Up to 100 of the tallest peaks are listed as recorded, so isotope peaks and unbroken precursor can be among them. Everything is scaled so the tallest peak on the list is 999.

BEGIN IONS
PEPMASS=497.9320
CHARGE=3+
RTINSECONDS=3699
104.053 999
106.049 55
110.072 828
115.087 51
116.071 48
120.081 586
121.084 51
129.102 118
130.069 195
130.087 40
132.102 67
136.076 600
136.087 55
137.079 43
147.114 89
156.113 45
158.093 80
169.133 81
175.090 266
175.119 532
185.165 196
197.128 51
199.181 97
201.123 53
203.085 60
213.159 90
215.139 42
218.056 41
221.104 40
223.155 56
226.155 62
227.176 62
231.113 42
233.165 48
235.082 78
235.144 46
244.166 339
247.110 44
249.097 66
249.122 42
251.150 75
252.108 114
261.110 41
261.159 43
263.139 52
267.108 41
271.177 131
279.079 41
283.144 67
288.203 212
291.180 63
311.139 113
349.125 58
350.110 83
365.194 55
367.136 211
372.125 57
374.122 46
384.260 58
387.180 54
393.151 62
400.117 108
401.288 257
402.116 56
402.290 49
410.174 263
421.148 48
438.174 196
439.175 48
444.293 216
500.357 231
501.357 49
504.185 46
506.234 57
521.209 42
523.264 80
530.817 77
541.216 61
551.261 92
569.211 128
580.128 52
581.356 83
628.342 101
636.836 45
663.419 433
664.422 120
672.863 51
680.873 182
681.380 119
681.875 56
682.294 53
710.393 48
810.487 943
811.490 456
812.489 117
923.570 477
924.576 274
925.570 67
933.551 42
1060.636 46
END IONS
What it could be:
1) MADNHLFYVLLR: 99%
Modified residues: none
Monoisotopic mass: 1490.7704 Da
Explained intensity: 73%
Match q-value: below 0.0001
Neutral mass: 1490.774 Da
Residues the ladder does not order: D3-N4
Assignments: 104.053 (M immonium) | 110.072 (H immonium) | 120.081 (F immonium) | 121.084 (F immonium M+1) | 136.076 (Y immonium) | 137.079 (Y immonium M+1) | 158.093 (y1-NH3) | 175.090 (a2) | 175.119 (y1) | 185.165 (VL-CO internal) | 199.181 (LL-CO internal) | 203.085 (b2) | 213.159 (VL internal) | 223.155 (HL-CO internal) | 227.176 (LL internal) | 233.165 (LF-CO internal) | 235.144 (YV-CO internal) | 251.150 (HL internal) | 252.108 (NH internal) | 261.159 (LF internal) | 263.139 (YV internal) | 271.177 (y2-NH3) | 283.144 (FY-CO internal) | 288.203 (y2) | 311.139 (FY internal) | 365.194 (NHL internal) | 367.136 (DNH internal) | 384.260 (y3-NH3) | 401.288 (y3) | 402.290 (y3 M+1) | 438.174 (ADNH internal) | 439.175 (ADNH internal M+1) | 500.357 (y4) | 501.357 (y4 M+1) | 530.817 (y8++) | 541.216 (a5) | 569.211 (b5) | 636.836 (y10-NH3++) | 663.419 (y5) | 664.422 (y5 M+1) | 680.873 (y11++) | 681.380 (y11++ M+1) | 681.875 (y11++ M+2) | 682.294 (b6) | 810.487 (y6) | 811.490 (y6 M+1) | 812.489 (y6 M+2) | 923.570 (y7) | 924.576 (y7 M+1) | 1060.636 (y8)

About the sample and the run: For digestion, trypsin was used. Tandem mass spectra were obtained by HCD.